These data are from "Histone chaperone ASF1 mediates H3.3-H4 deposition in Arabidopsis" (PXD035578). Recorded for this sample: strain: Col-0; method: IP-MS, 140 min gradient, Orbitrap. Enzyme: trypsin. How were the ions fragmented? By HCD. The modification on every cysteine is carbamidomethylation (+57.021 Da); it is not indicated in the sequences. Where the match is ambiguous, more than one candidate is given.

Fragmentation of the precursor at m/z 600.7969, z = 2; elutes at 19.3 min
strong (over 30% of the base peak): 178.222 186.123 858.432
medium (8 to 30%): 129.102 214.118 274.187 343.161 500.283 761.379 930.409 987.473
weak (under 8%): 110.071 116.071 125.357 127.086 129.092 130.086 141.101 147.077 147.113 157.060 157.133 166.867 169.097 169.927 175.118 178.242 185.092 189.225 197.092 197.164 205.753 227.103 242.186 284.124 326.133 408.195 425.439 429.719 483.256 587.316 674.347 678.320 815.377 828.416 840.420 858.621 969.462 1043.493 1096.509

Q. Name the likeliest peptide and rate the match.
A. NVEPSSSPEVR (near certain, 99%)

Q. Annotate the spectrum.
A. 175.118 (y1), 274.187 (y2), 500.283 (y4), 587.316 (y5), 674.347 (y6), 761.379 (y7), 858.432 (y8), 429.719 (y8(2+)), 987.473 (y9), 214.118 (b2), 343.161 (b3), 483.256 (y4-17), 840.420 (y8-18), 969.462 (y9-18), 197.092 (b2-17), 326.133 (b3-17), 186.123 (a2), 185.092 (PS internal), 227.103 (EP internal)

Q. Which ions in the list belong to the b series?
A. b2 and b3.

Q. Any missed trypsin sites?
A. None.

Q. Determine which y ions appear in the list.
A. y1, y2, y4, y5, y6, y7, y8 and y9.